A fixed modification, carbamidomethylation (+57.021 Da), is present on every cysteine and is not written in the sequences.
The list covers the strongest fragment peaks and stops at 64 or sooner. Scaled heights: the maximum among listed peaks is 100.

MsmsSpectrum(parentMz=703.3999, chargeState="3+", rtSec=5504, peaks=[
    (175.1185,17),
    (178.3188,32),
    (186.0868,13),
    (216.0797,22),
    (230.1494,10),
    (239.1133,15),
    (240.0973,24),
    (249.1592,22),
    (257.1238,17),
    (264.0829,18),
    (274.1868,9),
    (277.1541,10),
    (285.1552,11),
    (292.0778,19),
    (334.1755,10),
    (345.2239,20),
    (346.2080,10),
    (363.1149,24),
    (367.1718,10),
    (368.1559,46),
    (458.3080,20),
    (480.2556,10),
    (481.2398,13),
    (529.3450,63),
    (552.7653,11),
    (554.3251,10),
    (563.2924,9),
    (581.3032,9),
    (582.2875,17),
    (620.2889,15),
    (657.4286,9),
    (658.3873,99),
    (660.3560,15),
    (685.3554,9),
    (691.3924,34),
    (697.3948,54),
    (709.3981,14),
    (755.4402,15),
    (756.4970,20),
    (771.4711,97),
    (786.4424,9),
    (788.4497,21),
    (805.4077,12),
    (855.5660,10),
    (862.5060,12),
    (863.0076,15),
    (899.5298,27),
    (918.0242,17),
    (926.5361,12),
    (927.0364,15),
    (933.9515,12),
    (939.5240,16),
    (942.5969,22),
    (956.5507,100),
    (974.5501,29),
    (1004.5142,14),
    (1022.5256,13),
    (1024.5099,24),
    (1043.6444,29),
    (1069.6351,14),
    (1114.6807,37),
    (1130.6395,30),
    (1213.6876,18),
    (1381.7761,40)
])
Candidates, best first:
1. QQQLTKPAGSLGQLEALAVR | near certain, 99%
Modified residues: none; Explained intensity: 65%; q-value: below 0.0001; Observed mass: 2107.178 Da
Ions assigned:
175.1185  y1
186.0868  internal GQ
230.1494  internal TK
239.1133  b2-18
240.0973  b2-17
257.1238  b2
274.1868  y2
345.2239  y3
367.1718  b3-18
368.1559  b3-17
458.3080  y4
480.2556  b4-18
481.2398  b4-17
529.3450  y5
581.3032  b5-18
582.2875  b5-17
658.3873  y6
660.3560  b13-18^2+
691.3924  y14^2+
697.3948  prec-18^3+
709.3981  b6-18
755.4402  y15^2+
771.4711  y7
862.5060  y17^2+
863.0076  y17^2+ isotope
899.5298  y8
918.0242  y18-17^2+
926.5361  y18^2+
927.0364  y18^2+ isotope
939.5240  y9-17
956.5507  y9
1022.5256  b10-17
1069.6351  y10
1213.6876  y12
1381.7761  y14

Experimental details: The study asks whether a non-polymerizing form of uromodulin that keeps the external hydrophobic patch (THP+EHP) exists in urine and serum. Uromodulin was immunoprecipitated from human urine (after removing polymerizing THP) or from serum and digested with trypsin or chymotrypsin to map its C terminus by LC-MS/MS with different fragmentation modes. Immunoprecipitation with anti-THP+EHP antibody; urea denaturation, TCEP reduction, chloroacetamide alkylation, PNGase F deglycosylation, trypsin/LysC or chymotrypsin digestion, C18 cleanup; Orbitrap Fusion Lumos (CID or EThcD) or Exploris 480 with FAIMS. The enzyme used for digestion was trypsin. Dissociation method: HCD.